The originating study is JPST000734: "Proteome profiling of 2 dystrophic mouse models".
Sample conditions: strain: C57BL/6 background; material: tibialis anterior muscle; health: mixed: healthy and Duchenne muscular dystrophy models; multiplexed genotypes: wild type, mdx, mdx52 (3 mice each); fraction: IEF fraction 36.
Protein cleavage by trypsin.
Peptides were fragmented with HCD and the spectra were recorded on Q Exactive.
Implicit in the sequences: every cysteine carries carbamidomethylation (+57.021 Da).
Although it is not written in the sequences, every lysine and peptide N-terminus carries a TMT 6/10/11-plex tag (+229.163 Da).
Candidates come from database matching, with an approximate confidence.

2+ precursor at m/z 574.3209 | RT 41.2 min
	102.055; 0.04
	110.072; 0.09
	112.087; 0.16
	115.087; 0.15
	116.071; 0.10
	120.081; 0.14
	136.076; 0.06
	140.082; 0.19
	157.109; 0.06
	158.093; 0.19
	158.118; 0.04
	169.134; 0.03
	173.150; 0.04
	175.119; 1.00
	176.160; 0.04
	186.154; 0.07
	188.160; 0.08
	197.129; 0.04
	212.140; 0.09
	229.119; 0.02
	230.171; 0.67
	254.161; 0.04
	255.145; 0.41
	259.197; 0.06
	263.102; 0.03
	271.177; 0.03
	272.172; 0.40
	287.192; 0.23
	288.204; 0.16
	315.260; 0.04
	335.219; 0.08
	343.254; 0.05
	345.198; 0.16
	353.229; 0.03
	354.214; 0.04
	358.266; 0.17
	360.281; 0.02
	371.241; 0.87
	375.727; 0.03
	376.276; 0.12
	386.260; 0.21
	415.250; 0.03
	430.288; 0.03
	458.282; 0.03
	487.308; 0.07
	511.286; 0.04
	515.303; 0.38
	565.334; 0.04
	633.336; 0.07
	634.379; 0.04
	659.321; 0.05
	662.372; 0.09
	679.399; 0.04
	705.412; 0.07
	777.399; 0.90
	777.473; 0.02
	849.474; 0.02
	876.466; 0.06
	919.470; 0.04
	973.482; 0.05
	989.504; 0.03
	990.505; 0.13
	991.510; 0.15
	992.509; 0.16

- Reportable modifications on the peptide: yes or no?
  Yes. Present: deamidation on N5.

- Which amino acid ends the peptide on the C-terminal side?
  R, arginine.

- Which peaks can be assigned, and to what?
  175.12 -> y1 | 272.17 -> y2 | 371.24 -> y3 | 633.34 -> y5 | 287.19 -> b1 | 386.26 -> b2 | 515.30 -> b3 | 662.37 -> b4 | 777.40 -> b5 | 876.47 -> b6 | 157.11 -> y1-H2O | 158.09 -> y1-NH3 | 254.16 -> y2-H2O | 255.15 -> y2-NH3 | 353.23 -> y3-H2O | 354.21 -> y3-NH3 | 259.20 -> a1 | 358.27 -> a2 | 487.31 -> a3 | 634.38 -> a4 | 169.13 -> internal VP-CO | 197.13 -> internal VP | 229.12 -> internal VE | 263.10 -> internal FN[+0.9840] | 102.06 -> imm(E) | 112.09 -> imm(R-NH3) | 120.08 -> imm(F) | 230.17 -> whole tag

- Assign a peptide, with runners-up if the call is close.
  GVEFN[+0.9840]VPR
Assignment confidence: 0.99

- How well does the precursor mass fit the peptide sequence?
  m/z calculated: 574.3191. Resulting error: +3.2 ppm.

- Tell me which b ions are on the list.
  b1, b2, b3, b4, b5 and b6.

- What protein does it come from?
  Titin (Ttn, A2ASS6), residues 17449 to 17456.